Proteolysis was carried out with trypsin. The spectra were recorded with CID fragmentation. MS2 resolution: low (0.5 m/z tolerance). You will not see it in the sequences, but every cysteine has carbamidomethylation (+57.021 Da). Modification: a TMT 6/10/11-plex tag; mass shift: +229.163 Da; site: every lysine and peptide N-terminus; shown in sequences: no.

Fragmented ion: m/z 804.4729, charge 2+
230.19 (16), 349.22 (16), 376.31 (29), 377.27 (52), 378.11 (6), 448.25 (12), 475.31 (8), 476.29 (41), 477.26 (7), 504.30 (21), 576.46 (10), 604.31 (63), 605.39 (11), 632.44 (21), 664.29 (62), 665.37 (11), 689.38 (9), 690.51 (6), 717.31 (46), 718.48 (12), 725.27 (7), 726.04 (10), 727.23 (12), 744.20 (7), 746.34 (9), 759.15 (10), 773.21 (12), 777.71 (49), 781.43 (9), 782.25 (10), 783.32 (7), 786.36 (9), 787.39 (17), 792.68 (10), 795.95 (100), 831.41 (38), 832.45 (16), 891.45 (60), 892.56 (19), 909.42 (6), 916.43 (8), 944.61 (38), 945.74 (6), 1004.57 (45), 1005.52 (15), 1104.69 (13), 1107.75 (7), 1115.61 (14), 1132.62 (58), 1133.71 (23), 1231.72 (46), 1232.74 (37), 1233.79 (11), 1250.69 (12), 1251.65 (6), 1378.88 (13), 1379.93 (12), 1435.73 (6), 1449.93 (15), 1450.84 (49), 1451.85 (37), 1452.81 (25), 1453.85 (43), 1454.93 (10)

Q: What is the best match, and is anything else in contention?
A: FVQLNICQK, very high

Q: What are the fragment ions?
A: 376.31 -> y1+ +K | 504.30 -> y2+ +Q | 664.29 -> y3+ +C | 891.45 -> y5+ +NI | 1004.57 -> y6+ +L | 1132.62 -> y7+ +Q | 1231.72 -> y8+ +V | 377.27 -> b1+ +F | 476.29 -> b2+ +V | 604.31 -> b3+ +Q | 717.31 -> b4+ +L | 831.41 -> b5+ +N | 944.61 -> b6+ +I | 1104.69 -> b7+ +C | 1115.61 -> y7-NH3+ | 349.22 -> a1+ | 448.25 -> a2+ | 576.46 -> a3+ | 378.11 -> b1+ iso1 | 477.26 -> b2+ iso1 | 605.39 -> b3+ iso1 | 665.37 -> y3+ iso1 | 718.48 -> b4+ iso1 | 832.45 -> b5+ iso1 | 892.56 -> y5+ iso1 | 945.74 -> b6+ iso1 | 1005.52 -> y6+ iso1 | 1133.71 -> y7+ iso1

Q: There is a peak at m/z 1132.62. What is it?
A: That peak, m/z 1132.62, is y7+: the last 7 residues (QLNICQK), charge 1+.